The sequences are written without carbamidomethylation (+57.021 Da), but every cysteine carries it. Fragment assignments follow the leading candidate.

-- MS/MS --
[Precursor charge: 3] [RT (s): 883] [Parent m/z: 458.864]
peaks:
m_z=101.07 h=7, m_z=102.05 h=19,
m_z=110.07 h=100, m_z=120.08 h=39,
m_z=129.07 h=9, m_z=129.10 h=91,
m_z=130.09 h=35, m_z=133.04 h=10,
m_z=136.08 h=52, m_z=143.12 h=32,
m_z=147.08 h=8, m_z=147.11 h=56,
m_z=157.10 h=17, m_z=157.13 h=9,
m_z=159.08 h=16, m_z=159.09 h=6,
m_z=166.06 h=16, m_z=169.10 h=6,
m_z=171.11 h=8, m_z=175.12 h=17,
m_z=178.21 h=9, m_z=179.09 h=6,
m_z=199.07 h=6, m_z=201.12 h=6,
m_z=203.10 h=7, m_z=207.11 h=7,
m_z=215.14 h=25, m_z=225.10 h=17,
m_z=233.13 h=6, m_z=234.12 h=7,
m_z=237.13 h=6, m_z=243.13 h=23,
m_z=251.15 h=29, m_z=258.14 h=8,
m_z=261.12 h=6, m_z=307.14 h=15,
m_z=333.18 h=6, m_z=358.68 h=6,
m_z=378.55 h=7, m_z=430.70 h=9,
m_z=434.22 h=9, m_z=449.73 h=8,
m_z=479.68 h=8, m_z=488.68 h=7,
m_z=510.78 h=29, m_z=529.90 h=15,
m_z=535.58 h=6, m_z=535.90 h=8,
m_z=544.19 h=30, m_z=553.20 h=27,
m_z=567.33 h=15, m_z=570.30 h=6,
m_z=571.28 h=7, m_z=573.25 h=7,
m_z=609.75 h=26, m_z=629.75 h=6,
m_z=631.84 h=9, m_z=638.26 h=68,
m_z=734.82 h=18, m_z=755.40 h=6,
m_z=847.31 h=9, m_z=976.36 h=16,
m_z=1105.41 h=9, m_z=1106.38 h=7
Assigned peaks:
* 147.11 = y1 +K
* 307.14 = y2 +C
* 847.31 = y6
* 976.36 = y7 +E
* 488.68 = y7²⁺
* 553.20 = y8²⁺ +E
* 609.75 = y9²⁺ +L
* 638.26 = y10²⁺ +G
* 157.10 = b2 +VG
* 130.09 = y1-NH3
* 479.68 = y7-H2O²⁺
* 544.19 = y8-H2O²⁺
* 629.75 = y10-NH3²⁺
* 129.10 = a2
* 143.12 = internal GL-CO
* 171.11 = internal GL
* 215.14 = internal LE-CO
* 243.13 = internal LE
* 102.05 = imm E
* 110.07 = imm H
* 133.04 = imm C(cam)
Assignment: VGLEECNHECK, probability 0.99
Monoisotopic mass: 1373.5704 Da | Cleavages seen: 7 of 10 | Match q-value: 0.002

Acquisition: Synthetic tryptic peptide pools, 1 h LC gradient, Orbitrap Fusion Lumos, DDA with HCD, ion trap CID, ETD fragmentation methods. Sample conditions: run type: standard; material: synthetic tryptic peptide pool. Precursors were fragmented using HCD. The peptides are synthetic standards.